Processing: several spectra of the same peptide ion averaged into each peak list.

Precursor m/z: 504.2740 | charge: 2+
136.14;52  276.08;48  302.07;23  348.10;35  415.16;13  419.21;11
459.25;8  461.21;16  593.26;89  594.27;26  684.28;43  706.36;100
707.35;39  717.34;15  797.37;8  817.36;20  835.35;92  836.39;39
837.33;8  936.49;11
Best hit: ATELVFAEK - 0.99
Cleavages seen: 5 of 8
Order not fixed by the main ion series: V5-A7, E8-K9
Assigned peaks: {"y2": 276.08, "b3": 302.07, "b4": 415.16, "y5": 593.26, "y5 M+1": 594.27, "y6": 706.36, "y6 M+1": 707.35, "y7-H2O": 817.36, "y7": 835.35, "y7 M+1": 836.39, "y8": 936.49}

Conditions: Sample origin: Zea mays. The data were collected using HCD fragmentation. Fragment tolerance: 0.5 m/z.